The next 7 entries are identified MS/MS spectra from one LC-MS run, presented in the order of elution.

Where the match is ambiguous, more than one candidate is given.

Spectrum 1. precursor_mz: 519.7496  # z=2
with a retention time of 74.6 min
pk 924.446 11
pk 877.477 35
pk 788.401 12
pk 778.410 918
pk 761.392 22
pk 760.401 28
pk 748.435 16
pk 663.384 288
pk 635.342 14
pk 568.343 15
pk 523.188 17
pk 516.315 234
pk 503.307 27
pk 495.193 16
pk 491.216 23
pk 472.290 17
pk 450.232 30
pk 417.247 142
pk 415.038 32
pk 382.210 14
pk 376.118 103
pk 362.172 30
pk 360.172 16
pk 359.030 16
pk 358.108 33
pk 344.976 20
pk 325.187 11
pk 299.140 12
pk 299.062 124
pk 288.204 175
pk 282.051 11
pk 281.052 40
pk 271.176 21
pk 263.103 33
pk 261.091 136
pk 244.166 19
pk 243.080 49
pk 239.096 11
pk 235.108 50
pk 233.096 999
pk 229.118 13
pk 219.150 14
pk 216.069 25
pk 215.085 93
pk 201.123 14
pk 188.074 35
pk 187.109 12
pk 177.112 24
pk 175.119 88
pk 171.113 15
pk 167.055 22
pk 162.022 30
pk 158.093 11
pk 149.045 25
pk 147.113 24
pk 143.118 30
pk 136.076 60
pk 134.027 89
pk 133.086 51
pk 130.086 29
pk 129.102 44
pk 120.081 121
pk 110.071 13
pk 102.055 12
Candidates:
  C[+58.0055]VDFVEIR, probability 90%
Protein: Cubilin (Cubn, Q9JLB4); Measured neutral mass: 1037.485 Da
Peak identities:
pk 924.446 11 "?"
pk 877.477 35 "y7"
pk 788.401 12 "?"
pk 778.410 918 "y6"
pk 761.392 22 "y6-NH3"
pk 760.401 28 "y6-H2O"
pk 748.435 16 "?"
pk 663.384 288 "y5"
pk 635.342 14 "?"
pk 568.343 15 "?"
pk 523.188 17 "b4"
pk 516.315 234 "y4"
pk 503.307 27 "?"
pk 495.193 16 "a4"
pk 491.216 23 "int(DFVE)"
pk 472.290 17 "?"
pk 450.232 30 "?"
pk 417.247 142 "y3"
pk 415.038 32 "?"
pk 382.210 14 "?"
pk 376.118 103 "b3"
pk 362.172 30 "int(VDF)"
pk 360.172 16 "?"
pk 359.030 16 "?"
pk 358.108 33 "b3-H2O"
pk 344.976 20 "?"
pk 325.187 11 "?"
pk 299.140 12 "?"
pk 299.062 124 "?"
pk 288.204 175 "y2"
pk 282.051 11 "?"
pk 281.052 40 "?"
pk 271.176 21 "y2-NH3"
pk 263.103 33 "int(DF)"
pk 261.091 136 "b2"
pk 244.166 19 "?"
pk 243.080 49 "b2-H2O"
pk 239.096 11 "?"
pk 235.108 50 "int(DF-CO)"
pk 233.096 999 "a2"
pk 229.118 13 "int(VE)"
pk 219.150 14 "?"
pk 216.069 25 "?"
pk 215.085 93 "?"
pk 201.123 14 "int(VE-CO)"
pk 188.074 35 "?"
pk 187.109 12 "?"
pk 177.112 24 "?"
pk 175.119 88 "y1"
pk 171.113 15 "?"
pk 167.055 22 "?"
pk 162.022 30 "?"
pk 158.093 11 "y1-NH3"
pk 149.045 25 "?"
pk 147.113 24 "?"
pk 143.118 30 "?"
pk 136.076 60 "?"
pk 134.027 89 "a1"
pk 133.086 51 "?"
pk 130.086 29 "?"
pk 129.102 44 "?"
pk 120.081 121 "imm(F)"
pk 110.071 13 "?"
pk 102.055 12 "imm(E)"

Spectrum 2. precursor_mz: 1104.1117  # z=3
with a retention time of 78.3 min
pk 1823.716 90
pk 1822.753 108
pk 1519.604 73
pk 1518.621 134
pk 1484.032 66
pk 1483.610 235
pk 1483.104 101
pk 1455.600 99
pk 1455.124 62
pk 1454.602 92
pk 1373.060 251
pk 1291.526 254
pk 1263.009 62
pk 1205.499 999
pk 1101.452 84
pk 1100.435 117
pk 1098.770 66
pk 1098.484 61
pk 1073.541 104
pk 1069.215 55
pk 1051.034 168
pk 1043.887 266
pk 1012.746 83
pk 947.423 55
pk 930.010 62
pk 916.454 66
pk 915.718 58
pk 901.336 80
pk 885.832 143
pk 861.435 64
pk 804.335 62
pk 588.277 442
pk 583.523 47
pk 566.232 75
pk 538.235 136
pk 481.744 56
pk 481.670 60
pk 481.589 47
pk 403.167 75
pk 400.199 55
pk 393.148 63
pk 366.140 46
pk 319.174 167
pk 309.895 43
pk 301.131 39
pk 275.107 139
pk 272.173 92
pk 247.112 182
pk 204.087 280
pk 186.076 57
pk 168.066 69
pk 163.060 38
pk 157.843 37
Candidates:
  C[+58.0055]LAGYYGDPIIGSGDHC[+58.0055]RPC[+58.0055]PC[+58.0055]PDGPDSGR, probability 90%
Protein: Laminin subunit beta-1 (Lamb1, P02469); Measured neutral mass: 3309.313 Da
Peak identities:
pk 1823.716 90 "?"
pk 1822.753 108 "?"
pk 1519.604 73 "?"
pk 1518.621 134 "y28^2+"
pk 1484.032 66 "?"
pk 1483.610 235 "y27^2+ M+1"
pk 1483.104 101 "y27^2+"
pk 1455.600 99 "?"
pk 1455.124 62 "y26^2+ M+1"
pk 1454.602 92 "y26^2+"
pk 1373.060 251 "y25^2+"
pk 1291.526 254 "y24^2+"
pk 1263.009 62 "y23^2+"
pk 1205.499 999 "y22^2+"
pk 1101.452 84 "?"
pk 1100.435 117 "y20^2+"
pk 1098.770 66 "?"
pk 1098.484 61 "?"
pk 1073.541 104 "?"
pk 1069.215 55 "?"
pk 1051.034 168 "?"
pk 1043.887 266 "y19^2+"
pk 1012.746 83 "y28^3+"
pk 947.423 55 "?"
pk 930.010 62 "?"
pk 916.454 66 "?"
pk 915.718 58 "?"
pk 901.336 80 "b8"
pk 885.832 143 "y15^2+"
pk 861.435 64 "?"
pk 804.335 62 "?"
pk 588.277 442 "y6"
pk 583.523 47 "?"
pk 566.232 75 "b5"
pk 538.235 136 "a5"
pk 481.744 56 "?"
pk 481.670 60 "?"
pk 481.589 47 "?"
pk 403.167 75 "b4"
pk 400.199 55 "?"
pk 393.148 63 "?"
pk 366.140 46 "?"
pk 319.174 167 "y3"
pk 309.895 43 "?"
pk 301.131 39 "?"
pk 275.107 139 "b2"
pk 272.173 92 "?"
pk 247.112 182 "a2"
pk 204.087 280 "?"
pk 186.076 57 "?"
pk 168.066 69 "?"
pk 163.060 38 "?"
pk 157.843 37 "?"

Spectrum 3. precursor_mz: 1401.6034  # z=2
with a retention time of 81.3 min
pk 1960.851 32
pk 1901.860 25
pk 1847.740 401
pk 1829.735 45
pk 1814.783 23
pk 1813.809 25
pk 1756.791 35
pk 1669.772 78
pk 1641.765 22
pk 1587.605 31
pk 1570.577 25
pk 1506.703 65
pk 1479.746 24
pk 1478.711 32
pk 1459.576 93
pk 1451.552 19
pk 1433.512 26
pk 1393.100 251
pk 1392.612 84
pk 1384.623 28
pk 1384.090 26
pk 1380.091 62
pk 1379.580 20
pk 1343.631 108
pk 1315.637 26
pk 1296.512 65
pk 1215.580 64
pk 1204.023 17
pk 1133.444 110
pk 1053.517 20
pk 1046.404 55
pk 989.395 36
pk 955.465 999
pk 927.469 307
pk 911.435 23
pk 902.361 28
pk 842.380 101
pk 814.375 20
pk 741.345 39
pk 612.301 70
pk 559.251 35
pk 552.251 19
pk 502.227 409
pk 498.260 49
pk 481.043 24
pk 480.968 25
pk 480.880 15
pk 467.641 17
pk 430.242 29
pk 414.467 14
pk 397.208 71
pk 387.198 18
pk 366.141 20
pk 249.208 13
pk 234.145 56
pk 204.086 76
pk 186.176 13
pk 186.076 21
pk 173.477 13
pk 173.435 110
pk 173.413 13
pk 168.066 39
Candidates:
  TREDGPWIPYQYYSGSC[+58.0055]ENTYSK, probability 90%
Protein: Laminin subunit gamma-1 (Lamc1, P02468); Measured neutral mass: 2801.192 Da
Peak identities:
pk 1960.851 32 "y16"
pk 1901.860 25 "?"
pk 1847.740 401 "y15"
pk 1829.735 45 "y15-H2O"
pk 1814.783 23 "b15 M+1"
pk 1813.809 25 "b15"
pk 1756.791 35 "b14"
pk 1669.772 78 "b13"
pk 1641.765 22 "a13"
pk 1587.605 31 "y13"
pk 1570.577 25 "y13-NH3"
pk 1506.703 65 "b12"
pk 1479.746 24 "?"
pk 1478.711 32 "a12"
pk 1459.576 93 "y12"
pk 1451.552 19 "?"
pk 1433.512 26 "?"
pk 1393.100 251 "precursor-NH3^2+"
pk 1392.612 84 "precursor-H2O^2+"
pk 1384.623 28 "?"
pk 1384.090 26 "?"
pk 1380.091 62 "?"
pk 1379.580 20 "?"
pk 1343.631 108 "b11"
pk 1315.637 26 "a11"
pk 1296.512 65 "y11"
pk 1215.580 64 "b10"
pk 1204.023 17 "?"
pk 1133.444 110 "y10"
pk 1053.517 20 "?"
pk 1046.404 55 "y9"
pk 989.395 36 "y8"
pk 955.465 999 "b8"
pk 927.469 307 "a8"
pk 911.435 23 "?"
pk 902.361 28 "y7"
pk 842.380 101 "b7"
pk 814.375 20 "a7"
pk 741.345 39 "y6"
pk 612.301 70 "y5"
pk 559.251 35 "b5"
pk 552.251 19 "int(PYQY)"
pk 502.227 409 "b4"
pk 498.260 49 "y4"
pk 481.043 24 "?"
pk 480.968 25 "?"
pk 480.880 15 "?"
pk 467.641 17 "?"
pk 430.242 29 "?"
pk 414.467 14 "?"
pk 397.208 71 "y3"
pk 387.198 18 "b3"
pk 366.141 20 "?"
pk 249.208 13 "?"
pk 234.145 56 "y2"
pk 204.086 76 "?"
pk 186.176 13 "?"
pk 186.076 21 "?"
pk 173.477 13 "?"
pk 173.435 110 "?"
pk 173.413 13 "?"
pk 168.066 39 "?"

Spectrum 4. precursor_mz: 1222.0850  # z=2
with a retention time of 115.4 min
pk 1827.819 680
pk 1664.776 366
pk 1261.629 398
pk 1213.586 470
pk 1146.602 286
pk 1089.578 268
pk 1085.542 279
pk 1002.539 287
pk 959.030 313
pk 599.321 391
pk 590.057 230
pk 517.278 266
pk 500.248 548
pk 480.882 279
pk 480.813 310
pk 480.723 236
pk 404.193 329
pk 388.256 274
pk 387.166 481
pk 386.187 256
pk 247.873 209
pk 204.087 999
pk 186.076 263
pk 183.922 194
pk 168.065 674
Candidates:
  QQFLVYC[+58.0055]EIDGSGNGWTVLQK, probability 90%
Protein: Fibrinogen gamma chain (Fgg, Q8VCM7); Measured neutral mass: 2442.155 Da
Peak identities:
pk 1827.819 680 "y16"
pk 1664.776 366 "y15"
pk 1261.629 398 "y12"
pk 1213.586 470 "precursor-NH3^2+"
pk 1146.602 286 "y11"
pk 1089.578 268 "y10"
pk 1085.542 279 "y19-NH3^2+"
pk 1002.539 287 "y9"
pk 959.030 313 "?"
pk 599.321 391 "b5-NH3"
pk 590.057 230 "?"
pk 517.278 266 "b4"
pk 500.248 548 "b4-NH3"
pk 480.882 279 "?"
pk 480.813 310 "?"
pk 480.723 236 "?"
pk 404.193 329 "b3"
pk 388.256 274 "y3"
pk 387.166 481 "b3-NH3"
pk 386.187 256 "b3-H2O"
pk 247.873 209 "?"
pk 204.087 999 "?"
pk 186.076 263 "?"
pk 183.922 194 "?"
pk 168.065 674 "?"

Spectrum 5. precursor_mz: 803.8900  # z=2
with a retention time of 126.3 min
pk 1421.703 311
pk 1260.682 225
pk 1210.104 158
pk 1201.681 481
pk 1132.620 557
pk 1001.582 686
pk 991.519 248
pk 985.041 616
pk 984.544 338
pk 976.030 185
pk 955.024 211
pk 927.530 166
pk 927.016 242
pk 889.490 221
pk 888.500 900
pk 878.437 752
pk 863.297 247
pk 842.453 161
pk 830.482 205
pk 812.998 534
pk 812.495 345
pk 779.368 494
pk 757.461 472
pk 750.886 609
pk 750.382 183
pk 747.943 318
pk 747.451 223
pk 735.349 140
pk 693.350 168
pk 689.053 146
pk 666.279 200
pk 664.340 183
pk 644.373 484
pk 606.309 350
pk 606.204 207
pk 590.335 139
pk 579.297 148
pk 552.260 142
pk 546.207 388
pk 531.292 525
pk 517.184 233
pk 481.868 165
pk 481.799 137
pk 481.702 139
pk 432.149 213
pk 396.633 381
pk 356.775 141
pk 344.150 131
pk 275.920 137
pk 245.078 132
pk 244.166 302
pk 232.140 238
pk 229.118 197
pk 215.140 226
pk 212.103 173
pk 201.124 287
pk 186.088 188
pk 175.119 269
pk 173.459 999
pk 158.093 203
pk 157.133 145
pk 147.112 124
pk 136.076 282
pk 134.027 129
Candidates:
  NAC[+58.0055]QMLMILGLEGR, probability 90%
Measured neutral mass: 1605.765 Da
Peak identities:
pk 1421.703 311 "y12"
pk 1260.682 225 "y11"
pk 1210.104 158 "?"
pk 1201.681 481 "?"
pk 1132.620 557 "y10"
pk 1001.582 686 "y9"
pk 991.519 248 "?"
pk 985.041 616 "?"
pk 984.544 338 "y9-NH3"
pk 976.030 185 "?"
pk 955.024 211 "?"
pk 927.530 166 "?"
pk 927.016 242 "?"
pk 889.490 221 "y8 M+1"
pk 888.500 900 "y8"
pk 878.437 752 "?"
pk 863.297 247 "?"
pk 842.453 161 "?"
pk 830.482 205 "?"
pk 812.998 534 "?"
pk 812.495 345 "?"
pk 779.368 494 "?"
pk 757.461 472 "y7"
pk 750.886 609 "?"
pk 750.382 183 "?"
pk 747.943 318 "?"
pk 747.451 223 "?"
pk 735.349 140 "?"
pk 693.350 168 "?"
pk 689.053 146 "?"
pk 666.279 200 "?"
pk 664.340 183 "?"
pk 644.373 484 "y6"
pk 606.309 350 "?"
pk 606.204 207 "b5"
pk 590.335 139 "?"
pk 579.297 148 "?"
pk 552.260 142 "?"
pk 546.207 388 "?"
pk 531.292 525 "y5"
pk 517.184 233 "?"
pk 481.868 165 "?"
pk 481.799 137 "?"
pk 481.702 139 "?"
pk 432.149 213 "?"
pk 396.633 381 "?"
pk 356.775 141 "?"
pk 344.150 131 "y3-NH3"
pk 275.920 137 "?"
pk 245.078 132 "?"
pk 244.166 302 "?"
pk 232.140 238 "y2"
pk 229.118 197 "?"
pk 215.140 226 "?"
pk 212.103 173 "?"
pk 201.124 287 "?"
pk 186.088 188 "b2"
pk 175.119 269 "y1"
pk 173.459 999 "?"
pk 158.093 203 "a2"
pk 157.133 145 "?"
pk 147.112 124 "?"
pk 136.076 282 "?"
pk 134.027 129 "?"

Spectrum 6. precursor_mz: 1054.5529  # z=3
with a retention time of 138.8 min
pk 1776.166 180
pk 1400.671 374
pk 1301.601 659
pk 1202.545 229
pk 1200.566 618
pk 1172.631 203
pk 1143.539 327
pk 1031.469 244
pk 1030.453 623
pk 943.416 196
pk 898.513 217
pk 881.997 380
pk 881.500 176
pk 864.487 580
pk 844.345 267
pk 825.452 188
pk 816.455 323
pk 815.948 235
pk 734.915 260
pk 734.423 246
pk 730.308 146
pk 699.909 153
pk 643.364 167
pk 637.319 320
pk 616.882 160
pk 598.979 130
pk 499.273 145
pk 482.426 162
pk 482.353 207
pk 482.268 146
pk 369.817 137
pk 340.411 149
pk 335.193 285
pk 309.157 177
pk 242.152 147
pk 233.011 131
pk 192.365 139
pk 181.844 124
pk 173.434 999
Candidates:
  KVPEPEAIPPNILSYLVTGISVNC[+58.0055]AYTSK, probability 90%
Protein: Plasma membrane calcium-transporting ATPase 1 (Atp2b1, G5E829); Measured neutral mass: 3160.637 Da
Peak identities:
pk 1776.166 180 "?"
pk 1400.671 374 "y13"
pk 1301.601 659 "y12"
pk 1202.545 229 "?"
pk 1200.566 618 "y11"
pk 1172.631 203 "b11"
pk 1143.539 327 "y10"
pk 1031.469 244 "y9 M+1"
pk 1030.453 623 "y9"
pk 943.416 196 "y8"
pk 898.513 217 "?"
pk 881.997 380 "?"
pk 881.500 176 "b16^2+"
pk 864.487 580 "b8"
pk 844.345 267 "y7"
pk 825.452 188 "?"
pk 816.455 323 "b15-H2O^2+ M+1"
pk 815.948 235 "b15-H2O^2+"
pk 734.915 260 "b14-NH3^2+"
pk 734.423 246 "b14-H2O^2+"
pk 730.308 146 "y6"
pk 699.909 153 "b13^2+"
pk 643.364 167 "b12^2+"
pk 637.319 320 "int(PEPEAI)"
pk 616.882 160 "?"
pk 598.979 130 "?"
pk 499.273 145 "?"
pk 482.426 162 "?"
pk 482.353 207 "?"
pk 482.268 146 "?"
pk 369.817 137 "?"
pk 340.411 149 "?"
pk 335.193 285 "y3"
pk 309.157 177 "int(PPN)"
pk 242.152 147 "?"
pk 233.011 131 "?"
pk 192.365 139 "?"
pk 181.844 124 "?"
pk 173.434 999 "?"

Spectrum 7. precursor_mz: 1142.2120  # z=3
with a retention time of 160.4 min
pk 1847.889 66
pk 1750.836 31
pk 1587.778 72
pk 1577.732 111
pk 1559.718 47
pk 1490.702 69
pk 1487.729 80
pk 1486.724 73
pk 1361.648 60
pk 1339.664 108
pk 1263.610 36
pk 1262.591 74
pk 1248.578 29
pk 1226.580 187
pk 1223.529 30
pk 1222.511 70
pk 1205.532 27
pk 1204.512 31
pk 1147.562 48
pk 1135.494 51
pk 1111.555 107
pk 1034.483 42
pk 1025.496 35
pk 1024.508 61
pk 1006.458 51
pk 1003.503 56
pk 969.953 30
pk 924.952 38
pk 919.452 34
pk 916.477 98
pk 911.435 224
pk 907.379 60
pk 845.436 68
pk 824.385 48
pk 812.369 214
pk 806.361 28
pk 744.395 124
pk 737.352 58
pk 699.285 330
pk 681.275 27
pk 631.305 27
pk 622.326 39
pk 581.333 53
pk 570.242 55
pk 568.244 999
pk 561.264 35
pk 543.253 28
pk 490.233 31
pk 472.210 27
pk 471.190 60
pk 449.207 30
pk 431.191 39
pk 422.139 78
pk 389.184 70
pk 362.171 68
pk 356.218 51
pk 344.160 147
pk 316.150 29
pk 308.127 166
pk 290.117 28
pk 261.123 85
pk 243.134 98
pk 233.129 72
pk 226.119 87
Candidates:
  LELPQYTASGSDVESPYTFIDSLVLMPYC[+58.0055]K, probability 90%
Protein: Laminin subunit beta-1 (Lamb1, P02469); Measured neutral mass: 3423.614 Da
Peak identities:
pk 1847.889 66 "y15"
pk 1750.836 31 "y14"
pk 1587.778 72 "y13"
pk 1577.732 111 "b15"
pk 1559.718 47 "b15-H2O"
pk 1490.702 69 "b14"
pk 1487.729 80 "y12 M+1"
pk 1486.724 73 "y12"
pk 1361.648 60 "b13"
pk 1339.664 108 "y11"
pk 1263.610 36 "b12 M+1"
pk 1262.591 74 "b12"
pk 1248.578 29 "?"
pk 1226.580 187 "y10"
pk 1223.529 30 "?"
pk 1222.511 70 "?"
pk 1205.532 27 "?"
pk 1204.512 31 "?"
pk 1147.562 48 "b11"
pk 1135.494 51 "?"
pk 1111.555 107 "y9"
pk 1034.483 42 "?"
pk 1025.496 35 "?"
pk 1024.508 61 "?"
pk 1006.458 51 "?"
pk 1003.503 56 "b9"
pk 969.953 30 "?"
pk 924.952 38 "?"
pk 919.452 34 "?"
pk 916.477 98 "b8"
pk 911.435 224 "y7"
pk 907.379 60 "?"
pk 845.436 68 "b7"
pk 824.385 48 "?"
pk 812.369 214 "y6"
pk 806.361 28 "?"
pk 744.395 124 "b6"
pk 737.352 58 "int(PYTFID)"
pk 699.285 330 "y5"
pk 681.275 27 "?"
pk 631.305 27 "?"
pk 622.326 39 "int(PYTFI)"
pk 581.333 53 "b5"
pk 570.242 55 "?"
pk 568.244 999 "y4"
pk 561.264 35 "int(PQYTA)"
pk 543.253 28 "?"
pk 490.233 31 "int(PQYT)"
pk 472.210 27 "?"
pk 471.190 60 "y3"
pk 449.207 30 "int(SPYT)"
pk 431.191 39 "?"
pk 422.139 78 "int(PYC[+58.0055])"
pk 389.184 70 "int(PQY)"
pk 362.171 68 "int(PYT)"
pk 356.218 51 "b3"
pk 344.160 147 "int(PYT-H2O)"
pk 316.150 29 "int(VES)"
pk 308.127 166 "y2"
pk 290.117 28 "y2-H2O"
pk 261.123 85 "int(PY)"
pk 243.134 98 "b2"
pk 233.129 72 "int(PY-CO)"
pk 226.119 87 "int(PQ)"

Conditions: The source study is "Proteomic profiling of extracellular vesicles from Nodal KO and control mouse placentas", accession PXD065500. organism=Mus musculus. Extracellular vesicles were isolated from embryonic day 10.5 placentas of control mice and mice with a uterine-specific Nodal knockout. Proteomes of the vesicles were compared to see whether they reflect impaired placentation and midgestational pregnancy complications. The sample: material: placental extracellular vesicles; time: embryonic day 10.5; extract: size exclusion chromatography EVs, gel band. The protein sample was treated with trypsin for digestion. The mass spectrometer used for acquisition was Orbitrap Fusion.